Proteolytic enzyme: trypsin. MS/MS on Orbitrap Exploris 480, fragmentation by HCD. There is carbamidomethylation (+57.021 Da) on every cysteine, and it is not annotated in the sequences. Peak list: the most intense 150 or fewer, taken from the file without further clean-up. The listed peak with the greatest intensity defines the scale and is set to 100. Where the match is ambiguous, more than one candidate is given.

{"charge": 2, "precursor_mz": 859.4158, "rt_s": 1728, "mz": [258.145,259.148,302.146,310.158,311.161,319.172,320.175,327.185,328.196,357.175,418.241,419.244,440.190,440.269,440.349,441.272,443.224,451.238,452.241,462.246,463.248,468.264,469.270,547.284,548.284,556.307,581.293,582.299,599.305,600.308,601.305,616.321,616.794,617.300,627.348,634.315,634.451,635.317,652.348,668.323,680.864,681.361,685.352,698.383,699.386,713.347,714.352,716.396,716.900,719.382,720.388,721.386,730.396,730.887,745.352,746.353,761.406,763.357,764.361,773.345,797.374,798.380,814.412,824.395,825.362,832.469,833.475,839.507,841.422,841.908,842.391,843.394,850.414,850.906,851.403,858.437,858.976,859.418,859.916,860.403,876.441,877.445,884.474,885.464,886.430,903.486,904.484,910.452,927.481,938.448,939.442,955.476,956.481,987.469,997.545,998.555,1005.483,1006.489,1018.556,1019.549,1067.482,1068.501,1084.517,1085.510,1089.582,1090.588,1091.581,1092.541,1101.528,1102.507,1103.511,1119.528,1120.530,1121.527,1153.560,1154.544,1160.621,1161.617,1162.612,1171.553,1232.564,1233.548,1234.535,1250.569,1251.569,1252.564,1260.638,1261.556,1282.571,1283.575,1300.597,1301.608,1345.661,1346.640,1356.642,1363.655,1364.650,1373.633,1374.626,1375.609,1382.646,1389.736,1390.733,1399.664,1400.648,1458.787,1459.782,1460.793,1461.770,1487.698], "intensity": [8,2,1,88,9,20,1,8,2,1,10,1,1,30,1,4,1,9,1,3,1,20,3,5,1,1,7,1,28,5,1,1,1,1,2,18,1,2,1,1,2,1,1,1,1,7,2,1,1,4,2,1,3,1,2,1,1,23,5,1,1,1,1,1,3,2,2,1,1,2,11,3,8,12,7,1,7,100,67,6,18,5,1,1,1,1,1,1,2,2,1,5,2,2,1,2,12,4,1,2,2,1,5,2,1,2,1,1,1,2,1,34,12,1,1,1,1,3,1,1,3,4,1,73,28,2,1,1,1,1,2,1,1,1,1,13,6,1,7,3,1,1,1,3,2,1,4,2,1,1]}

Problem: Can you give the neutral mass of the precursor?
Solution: Multiplying (m/z − 1.00728) by 2 gives a neutral mass of 1716.817 Da.

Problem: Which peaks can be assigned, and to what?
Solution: y3 (319.172), y4 (418.241), y5 (547.284), y6 (634.315), y7 (763.357), y8 (876.441), y9 (1005.483), y10 (1119.528), y11 (1250.569), y12 (1363.655), b2 (468.264), b3 (599.305), b4 (713.347), b5 (842.391), b6 (955.476), b7 (1084.517), b8 (1171.553), b9 (1300.597), b10 (1399.664), y3-NH3 (302.146), y7-H2O (745.352), y9-H2O (987.469), y10-NH3 (1102.507), y11-H2O (1232.564), y11-NH3 (1233.548), b2-NH3 (451.238), b3-H2O (581.293), b5-NH3 (825.362), b6-NH3 (938.448), b7-NH3 (1067.482), b9-H2O (1282.571), b10-NH3 (1382.646), a1 (327.185), a2 (440.269), a4 (685.352), a6 (927.481), prec-H2O++ (850.414), prec-NH3++ (850.906), prec++ (859.418), internal NEI (357.175), y3 isotope (320.175), y4 isotope (419.244), a2 isotope (441.272), b2-NH3 isotope (452.241), b2 isotope (469.270), y5 isotope (548.284), b3-H2O isotope (582.299), b3 isotope (600.308), y6 isotope (635.317), b4 isotope (714.352), y7-H2O isotope (746.353), y7 isotope (764.361), b5 isotope (843.394), prec-NH3++ isotope (851.403), prec++ isotope (859.916), y8 isotope (877.445), b6 isotope (956.481), y9 isotope (1006.489), y10-NH3 isotope (1103.511), y10 isotope (1120.530), y10 2nd isotope (1121.527), y11 isotope (1251.569), y11 2nd isotope (1252.564), b9-H2O isotope (1283.575), b9 isotope (1301.608), y12 isotope (1364.650)

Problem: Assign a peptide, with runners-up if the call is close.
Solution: K[Biotin]LMNEIESEVSGR
Assignment confidence: 90%
Other candidates: n/a

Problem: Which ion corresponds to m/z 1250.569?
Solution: The peak at m/z 1250.569 comes from y11, that is, the last 11 residues (MNEIESEVSGR), charge 1+.

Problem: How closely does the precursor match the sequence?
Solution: Against the calculated m/z of 859.4160, the error is -0.3 ppm.